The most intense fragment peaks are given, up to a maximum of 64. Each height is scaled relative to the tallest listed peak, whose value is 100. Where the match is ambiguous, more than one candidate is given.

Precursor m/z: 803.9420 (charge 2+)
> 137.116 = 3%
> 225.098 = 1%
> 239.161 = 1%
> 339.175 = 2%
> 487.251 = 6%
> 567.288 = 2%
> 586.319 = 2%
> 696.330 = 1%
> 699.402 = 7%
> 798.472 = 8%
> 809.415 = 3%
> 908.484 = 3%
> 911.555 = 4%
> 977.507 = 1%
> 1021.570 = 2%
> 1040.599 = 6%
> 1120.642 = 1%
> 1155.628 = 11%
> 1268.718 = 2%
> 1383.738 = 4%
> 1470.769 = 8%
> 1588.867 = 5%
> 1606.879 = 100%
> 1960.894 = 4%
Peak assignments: b3 (339.175), y5 (487.251), b5 (567.288), y6 (586.319), b6 (696.330), y7 (699.402), y8 (798.472), b7 (809.415), b8 (908.484), y9 (911.555), b9 (1021.570), y10 (1040.599), b10 (1120.642), y11 (1155.628), y12 (1268.718), y13 (1383.738), y14 (1470.769), precursor (1606.879)
Shortlist:
#1 K(+8)SDIDEIVLVGGSTR(+10) (prob. 0.99)
Modified residues: a heavy SILAC label on K1 and a heavy SILAC label on R15
Elemental formula: C55[13C]12H117N13[15N]6O25
Error: +0.1 ppm
Bond coverage: 10 of 14
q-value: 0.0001
Protein: Endoplasmic reticulum chaperone BiP (HSPA5, P11021)
Position in protein: 353-367
Species: Homo sapiens
Measured neutral mass: 1605.869 Da

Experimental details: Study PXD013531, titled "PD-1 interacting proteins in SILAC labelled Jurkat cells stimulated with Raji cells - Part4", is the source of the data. The sample was sourced from Homo sapiens. Conditions of this sample: strain: Jurkat T cells with heavy-labelled Raji B cells; material: PD-1-OST affinity-purified complexes from cell lysate; extract: Strep-Tactin affinity purification. Peptides were generated by digestion with trypsin. Note that the instrument was Orbitrap Fusion Lumos. Fragment m/z values are singly charged equivalents where a charge could be assigned, and as recorded otherwise.